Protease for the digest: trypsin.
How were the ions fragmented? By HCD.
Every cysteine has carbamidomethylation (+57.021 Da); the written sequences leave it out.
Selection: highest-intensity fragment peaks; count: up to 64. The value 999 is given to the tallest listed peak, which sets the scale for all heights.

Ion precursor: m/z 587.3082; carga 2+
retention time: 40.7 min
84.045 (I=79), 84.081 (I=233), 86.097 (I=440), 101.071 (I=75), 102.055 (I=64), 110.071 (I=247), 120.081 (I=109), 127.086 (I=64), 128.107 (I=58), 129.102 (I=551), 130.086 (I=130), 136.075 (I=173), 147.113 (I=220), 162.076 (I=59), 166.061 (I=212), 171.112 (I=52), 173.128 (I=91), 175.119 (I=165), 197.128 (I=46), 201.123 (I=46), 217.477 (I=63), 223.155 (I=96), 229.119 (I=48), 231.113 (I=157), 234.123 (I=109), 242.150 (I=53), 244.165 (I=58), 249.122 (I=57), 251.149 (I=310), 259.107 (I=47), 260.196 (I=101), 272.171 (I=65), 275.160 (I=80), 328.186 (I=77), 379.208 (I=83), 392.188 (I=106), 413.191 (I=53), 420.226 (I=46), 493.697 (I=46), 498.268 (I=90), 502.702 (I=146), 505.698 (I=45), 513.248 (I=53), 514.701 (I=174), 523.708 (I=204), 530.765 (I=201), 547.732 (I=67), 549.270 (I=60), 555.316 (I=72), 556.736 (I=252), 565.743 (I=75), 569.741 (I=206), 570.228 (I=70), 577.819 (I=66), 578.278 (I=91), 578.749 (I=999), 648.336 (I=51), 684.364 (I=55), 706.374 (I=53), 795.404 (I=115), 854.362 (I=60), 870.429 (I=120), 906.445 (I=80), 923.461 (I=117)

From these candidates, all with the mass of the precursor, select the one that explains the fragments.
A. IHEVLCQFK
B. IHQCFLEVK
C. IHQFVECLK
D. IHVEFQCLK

Choice C (IHQFVECLK).

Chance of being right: 99%
Fragment annotation:
147.113  y1
260.196  y2
420.226  y3
549.270  y4
648.336  y5
795.404  y6
923.461  y7
530.765  y8^2+
251.149  b2
379.208  b3
129.102  y1-H2O
130.086  y1-NH3
906.445  y7-NH3
223.155  a2
413.191  internal HQF
84.045  imm(E-H2O)
84.081  imm(K-NH3)
86.097  imm(L/I)
101.071  imm(Q)
102.055  imm(E)
110.071  imm(H)
120.081  imm(F)